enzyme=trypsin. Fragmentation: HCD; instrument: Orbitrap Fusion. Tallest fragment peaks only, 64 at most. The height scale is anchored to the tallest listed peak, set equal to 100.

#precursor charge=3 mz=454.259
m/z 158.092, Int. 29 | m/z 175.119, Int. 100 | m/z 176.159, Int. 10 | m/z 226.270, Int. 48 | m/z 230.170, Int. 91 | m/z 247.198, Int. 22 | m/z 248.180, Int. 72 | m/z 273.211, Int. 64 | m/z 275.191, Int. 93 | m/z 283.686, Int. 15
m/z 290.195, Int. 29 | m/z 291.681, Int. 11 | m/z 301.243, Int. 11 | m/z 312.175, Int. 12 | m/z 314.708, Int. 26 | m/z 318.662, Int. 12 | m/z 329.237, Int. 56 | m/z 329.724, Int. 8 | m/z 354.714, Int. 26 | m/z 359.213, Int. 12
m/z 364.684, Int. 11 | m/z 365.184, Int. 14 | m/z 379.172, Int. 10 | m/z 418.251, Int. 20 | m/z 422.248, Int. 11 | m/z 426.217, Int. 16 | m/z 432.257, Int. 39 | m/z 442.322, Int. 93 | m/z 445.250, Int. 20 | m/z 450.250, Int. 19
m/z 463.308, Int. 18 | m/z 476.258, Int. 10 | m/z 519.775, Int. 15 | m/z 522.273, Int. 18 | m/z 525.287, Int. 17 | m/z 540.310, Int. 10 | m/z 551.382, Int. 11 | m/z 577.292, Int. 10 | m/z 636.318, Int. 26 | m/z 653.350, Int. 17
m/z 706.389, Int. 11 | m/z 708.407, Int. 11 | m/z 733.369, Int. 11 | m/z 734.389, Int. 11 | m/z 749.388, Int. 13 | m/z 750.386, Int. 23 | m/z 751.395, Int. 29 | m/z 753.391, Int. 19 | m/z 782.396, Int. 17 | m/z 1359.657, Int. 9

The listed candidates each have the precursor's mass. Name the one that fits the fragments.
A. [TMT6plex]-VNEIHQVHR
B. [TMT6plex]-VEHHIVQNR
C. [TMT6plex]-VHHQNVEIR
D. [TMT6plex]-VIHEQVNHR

D, which is [TMT6plex]-VIHEQVNHR.

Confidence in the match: 99%
Fragment annotation: y_1-NH3 158.09, y_1 175.12, tag ion 230.17, b_3^2 290.20, a_1 301.24, y_2 312.18, y_5-NH3^2 318.66, b_1 329.24, b_4^2 354.71, y_3 426.22, b_2 442.32, y_4 525.29, a_3 551.38, y_5-NH3 636.32, y_5 653.35, y_6 782.40